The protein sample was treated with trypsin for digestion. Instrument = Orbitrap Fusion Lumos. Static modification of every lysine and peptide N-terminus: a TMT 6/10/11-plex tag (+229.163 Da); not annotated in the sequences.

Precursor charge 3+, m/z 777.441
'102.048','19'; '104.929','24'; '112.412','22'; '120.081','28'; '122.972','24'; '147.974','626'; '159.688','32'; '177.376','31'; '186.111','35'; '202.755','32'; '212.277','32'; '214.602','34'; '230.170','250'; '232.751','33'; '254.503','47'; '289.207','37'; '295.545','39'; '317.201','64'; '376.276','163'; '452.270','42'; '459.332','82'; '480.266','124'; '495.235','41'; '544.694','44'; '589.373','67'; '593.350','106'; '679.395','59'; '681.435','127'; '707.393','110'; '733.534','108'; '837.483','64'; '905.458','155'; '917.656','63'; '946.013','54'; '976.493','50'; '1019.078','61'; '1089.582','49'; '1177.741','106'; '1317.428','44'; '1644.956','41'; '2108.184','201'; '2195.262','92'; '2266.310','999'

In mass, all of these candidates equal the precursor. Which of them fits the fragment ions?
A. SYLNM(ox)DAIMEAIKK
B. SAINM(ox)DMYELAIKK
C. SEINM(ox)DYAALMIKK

SYLNM(ox)DAIMEAIKK, listed as A.

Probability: 99%
Peak labels: whole tag at 230.17, y1 at 376.28, b6-CH4SO at 905.46, y8²⁺ at 681.44, b2 at 480.27, b4 at 707.39, y2 at 733.53, y6 at 1177.74, b3 at 593.35, y4²⁺ at 459.33, y6²⁺ at 589.37, b1 at 317.20, y4 at 917.66, a4 at 679.40, b7-CH4SO at 976.49, b8-CH4SO at 1089.58, a2 at 452.27, a1 at 289.21